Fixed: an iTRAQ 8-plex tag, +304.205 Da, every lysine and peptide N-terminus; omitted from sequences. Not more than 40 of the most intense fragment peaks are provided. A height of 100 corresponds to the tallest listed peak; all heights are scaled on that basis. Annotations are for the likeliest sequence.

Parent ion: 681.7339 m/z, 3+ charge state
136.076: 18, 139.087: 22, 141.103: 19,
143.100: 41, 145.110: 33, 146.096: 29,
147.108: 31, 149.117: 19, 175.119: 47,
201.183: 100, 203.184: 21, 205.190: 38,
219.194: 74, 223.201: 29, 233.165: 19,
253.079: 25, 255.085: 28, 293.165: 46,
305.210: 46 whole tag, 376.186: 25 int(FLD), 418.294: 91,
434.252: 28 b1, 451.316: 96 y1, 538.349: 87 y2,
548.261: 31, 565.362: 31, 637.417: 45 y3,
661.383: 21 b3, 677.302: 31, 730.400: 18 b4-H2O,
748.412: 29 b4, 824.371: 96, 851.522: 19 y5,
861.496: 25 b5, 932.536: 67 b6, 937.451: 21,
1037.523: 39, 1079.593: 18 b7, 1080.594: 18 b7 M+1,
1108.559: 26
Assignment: EVQSLAFLDVVSK - 0.99
Calculated monoisotopic mass: 2042.1873 Da
Precursor mass error: -3.6 ppm
Matched intensity: 35%
Cleavages seen: 10 of 12
Measured neutral mass: 2042.180 Da
Likely interfering peptide: LFDQGGDAIFEQMNR, charge 3, m/z 682.34; its peaks: 175.119 y1; 548.261 y4; 565.362 b2; 677.302 y5; 824.371 y6; 937.451 y7; 1037.523 b7; 1108.559 b8

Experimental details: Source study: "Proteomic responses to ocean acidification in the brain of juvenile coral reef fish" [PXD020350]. Sample species: Acanthochromis polyacanthus. The study examines how elevated CO2 (short-term, long-term developmental and inter-generational exposure) affects the brain proteome of 5-week-old juvenile spiny damselfish whose parents were either behaviourally sensitive or tolerant to elevated CO2. Pools of three brains per treatment and parental phenotype were labelled with iTRAQ 8-plex, giving two experiments (two family lines) each mixing four CO2 treatments for two parental phenotypes. The sample: material: whole brain; time: juvenile, 5 weeks old; extract: protein, tryptic peptides, SCX fractionated; mixed channels: control and elevated CO2 (short-term, long-term, inter-generational) for sensitive and tolerant parental phenotypes. The sample was digested using trypsin. Instrument | Q Exactive HF.